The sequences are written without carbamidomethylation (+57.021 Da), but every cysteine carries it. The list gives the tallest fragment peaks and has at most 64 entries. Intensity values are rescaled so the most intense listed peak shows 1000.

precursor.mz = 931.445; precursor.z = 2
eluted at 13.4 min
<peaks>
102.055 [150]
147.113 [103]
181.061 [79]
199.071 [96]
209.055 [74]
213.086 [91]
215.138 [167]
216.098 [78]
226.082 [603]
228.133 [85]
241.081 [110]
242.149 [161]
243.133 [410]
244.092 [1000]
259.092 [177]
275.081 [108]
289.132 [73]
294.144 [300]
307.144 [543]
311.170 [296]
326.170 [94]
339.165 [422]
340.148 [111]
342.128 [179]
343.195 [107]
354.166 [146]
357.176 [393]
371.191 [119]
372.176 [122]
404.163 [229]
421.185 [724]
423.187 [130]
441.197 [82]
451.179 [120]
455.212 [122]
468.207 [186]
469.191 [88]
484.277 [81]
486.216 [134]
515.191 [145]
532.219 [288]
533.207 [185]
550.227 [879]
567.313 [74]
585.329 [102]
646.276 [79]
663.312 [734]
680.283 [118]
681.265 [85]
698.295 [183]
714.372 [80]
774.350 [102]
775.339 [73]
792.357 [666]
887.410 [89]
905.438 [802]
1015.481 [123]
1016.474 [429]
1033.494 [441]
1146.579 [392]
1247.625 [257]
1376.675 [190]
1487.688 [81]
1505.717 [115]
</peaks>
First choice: ENLEETLQLEIENCK
Confidence in the match: confident, 99%
Other contenders: none in contention
Matched intensity: 83%
Backbone bonds with an ion: 13 of 14
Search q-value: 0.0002
Precursor neutral mass: 1860.875 Da
Order not shown by the fragments: E1-N2
Interpreted peaks:
147.11 y1
307.14 y2
421.19 y3
550.23 y4
663.31 y5
792.36 y6
905.44 y7
1033.49 y8
1146.58 y9
1247.63 y10
1376.68 y11
1505.72 y12
244.09 b2
357.18 b3
486.22 b4
289.13 y2-18
404.16 y3-17
532.22 y4-18
533.21 y4-17
774.35 y6-18
1015.48 y8-18
1016.47 y8-17
1487.69 y12-18
226.08 b2-18
339.17 b3-18
340.15 b3-17
468.21 b4-18
469.19 b4-17
698.30 b6-18
102.06 a1
216.10 a2
215.14 internal-TL
228.13 internal-NL
241.08 internal-EE-18
242.15 internal-LQ
243.13 internal-LE
259.09 internal-EE
275.08 internal-NC
343.20 internal-TLQ
354.17 internal-LEE-18
371.19 internal-QLE
372.18 internal-LEE
484.28 internal-LQLE

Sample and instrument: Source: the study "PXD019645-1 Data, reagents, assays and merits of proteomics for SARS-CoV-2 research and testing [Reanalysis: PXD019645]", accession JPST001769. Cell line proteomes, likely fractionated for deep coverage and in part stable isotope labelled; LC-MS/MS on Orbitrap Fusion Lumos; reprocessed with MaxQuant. Digestion of the proteins employed trypsin. The mass spectrometer was Orbitrap Fusion Lumos.